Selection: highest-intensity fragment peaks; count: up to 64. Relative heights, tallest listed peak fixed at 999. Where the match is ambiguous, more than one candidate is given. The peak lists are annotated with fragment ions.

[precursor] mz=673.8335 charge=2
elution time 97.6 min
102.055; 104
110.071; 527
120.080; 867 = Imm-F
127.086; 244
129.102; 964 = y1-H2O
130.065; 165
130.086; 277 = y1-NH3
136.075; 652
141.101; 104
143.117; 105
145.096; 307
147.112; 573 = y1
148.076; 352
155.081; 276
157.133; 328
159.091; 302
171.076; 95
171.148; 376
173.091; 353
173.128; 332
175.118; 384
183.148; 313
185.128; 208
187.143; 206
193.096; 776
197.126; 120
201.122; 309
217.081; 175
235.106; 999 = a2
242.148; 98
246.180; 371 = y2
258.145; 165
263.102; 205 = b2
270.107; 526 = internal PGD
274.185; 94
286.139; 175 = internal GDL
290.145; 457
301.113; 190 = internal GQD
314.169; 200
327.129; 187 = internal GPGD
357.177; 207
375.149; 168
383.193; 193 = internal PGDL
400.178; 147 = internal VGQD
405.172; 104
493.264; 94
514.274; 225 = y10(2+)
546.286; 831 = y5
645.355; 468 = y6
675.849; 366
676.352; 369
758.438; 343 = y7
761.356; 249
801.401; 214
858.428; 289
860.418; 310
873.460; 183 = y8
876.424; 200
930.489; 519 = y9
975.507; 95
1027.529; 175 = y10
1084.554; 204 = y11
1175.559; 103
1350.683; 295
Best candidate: DFGPGDLVGQDVK [almost certain]
Modified residues: none
Explained intensity: 44%
Cleavages seen: 9 of 12
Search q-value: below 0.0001
Protein: LARP1 (MEDL_69241, A0A8S3VNA5)
Protein positions: 284-296
Species: Mytilus edulis

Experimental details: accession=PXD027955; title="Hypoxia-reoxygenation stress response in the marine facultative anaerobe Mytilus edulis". This one is from Mytilus edulis. Recorded for this sample: material: digestive gland mitochondria; extract: phosphoprotein enrichment; treatment: hypoxia-reoxygenation (10 min anoxia, 15 min reoxygenation). Proteins were digested with trypsin. The instrument was Q Exactive.